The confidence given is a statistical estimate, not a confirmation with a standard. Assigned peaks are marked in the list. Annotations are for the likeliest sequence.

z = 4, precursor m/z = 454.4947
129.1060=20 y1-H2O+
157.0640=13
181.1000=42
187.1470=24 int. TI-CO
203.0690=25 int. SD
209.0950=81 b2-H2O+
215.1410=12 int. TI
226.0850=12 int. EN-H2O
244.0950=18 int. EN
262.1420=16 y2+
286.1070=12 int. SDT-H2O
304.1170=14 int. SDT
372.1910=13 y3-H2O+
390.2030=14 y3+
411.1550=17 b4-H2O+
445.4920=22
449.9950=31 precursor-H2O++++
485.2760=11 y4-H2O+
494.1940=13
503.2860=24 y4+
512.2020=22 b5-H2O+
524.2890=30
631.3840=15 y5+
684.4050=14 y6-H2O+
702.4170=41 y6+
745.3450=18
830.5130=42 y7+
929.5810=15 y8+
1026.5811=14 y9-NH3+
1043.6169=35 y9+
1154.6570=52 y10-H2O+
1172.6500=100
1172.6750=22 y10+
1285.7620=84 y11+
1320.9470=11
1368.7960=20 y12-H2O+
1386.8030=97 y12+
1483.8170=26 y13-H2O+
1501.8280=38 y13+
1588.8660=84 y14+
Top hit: EPSDTIENVKAKIQDK (confidence 99%)
Share of listed intensity explained: 79% | Measured neutral mass: 1813.950 Da | Order not fixed by the main ion series: E1-P2, D15-K16

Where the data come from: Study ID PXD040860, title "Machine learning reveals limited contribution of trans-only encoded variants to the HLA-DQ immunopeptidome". The sample was prepared from Homo sapiens. Sample details: run type: fraction series; strain: IHW09100; material: HLA-homozygous B lymphoblastoid cells; medium: RPMI with 15% fetal bovine serum and sodium pyruvate; extract: HLA-DQ-bound peptides (SPVL3 antibody affinity eluate); fraction: RP-HPLC fraction 19. These peptides were analyzed without prior protease digestion. Note that the instrument was TripleTOF 5600.